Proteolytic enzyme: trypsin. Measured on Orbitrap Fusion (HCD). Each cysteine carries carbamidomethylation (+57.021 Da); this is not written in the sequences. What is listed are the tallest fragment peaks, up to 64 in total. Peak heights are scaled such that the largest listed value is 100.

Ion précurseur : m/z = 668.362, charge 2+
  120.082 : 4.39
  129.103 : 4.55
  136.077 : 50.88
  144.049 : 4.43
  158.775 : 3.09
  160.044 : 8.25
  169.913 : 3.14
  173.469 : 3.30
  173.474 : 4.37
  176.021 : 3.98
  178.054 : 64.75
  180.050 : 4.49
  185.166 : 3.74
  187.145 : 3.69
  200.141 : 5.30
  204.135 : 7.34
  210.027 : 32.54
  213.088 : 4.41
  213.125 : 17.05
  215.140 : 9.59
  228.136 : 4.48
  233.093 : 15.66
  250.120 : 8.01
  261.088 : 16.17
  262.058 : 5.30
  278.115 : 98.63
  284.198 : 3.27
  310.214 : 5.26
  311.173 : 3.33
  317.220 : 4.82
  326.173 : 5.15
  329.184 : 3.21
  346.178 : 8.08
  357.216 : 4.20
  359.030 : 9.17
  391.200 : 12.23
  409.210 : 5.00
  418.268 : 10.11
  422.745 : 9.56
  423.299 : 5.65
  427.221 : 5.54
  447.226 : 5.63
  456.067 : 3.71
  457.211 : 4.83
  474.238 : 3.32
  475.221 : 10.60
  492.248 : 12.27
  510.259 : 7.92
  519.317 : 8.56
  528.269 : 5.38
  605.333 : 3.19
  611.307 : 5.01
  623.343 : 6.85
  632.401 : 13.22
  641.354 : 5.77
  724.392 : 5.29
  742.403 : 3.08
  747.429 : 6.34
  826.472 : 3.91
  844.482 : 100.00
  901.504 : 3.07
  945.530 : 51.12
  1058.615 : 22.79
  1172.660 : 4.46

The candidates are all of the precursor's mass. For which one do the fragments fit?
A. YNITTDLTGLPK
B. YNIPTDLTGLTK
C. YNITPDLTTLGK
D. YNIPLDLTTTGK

Option C. b and y ions matched: 8 for A, 9 for B, 14 for C and 6 for D.

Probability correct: 0.99
Assignments:
- y_8, 844.482
- b_2, 278.115
- y_9, 945.530
- Imm-Y, 136.077
- y_10, 1058.615
- b_2-NH3, 261.088
- y_6, 632.401
- b_4, 492.248
- b_3, 391.200
- b_4-NH3, 475.221
- y_4, 418.268
- int. IT, 215.140
- y_8^2, 422.745
- y_5, 519.317
- a_2, 250.120
- y_2, 204.135
- y_7, 747.429
- int. PDLTTL, 641.354
- int. ITPD, 427.221
- int. PDLTT, 528.269
- int. NI-CO, 200.141
- int. PDL, 326.173
- y_3, 317.220
- y_1-H2O, 129.103
- int. NI, 228.136
- y_11, 1172.660
- int. PD, 213.088
- y_8-H2O, 826.472
- int. IT-CO, 187.145
- int. NIT-H2O, 311.173
- b_4-H2O, 474.238
- int. NIT, 329.184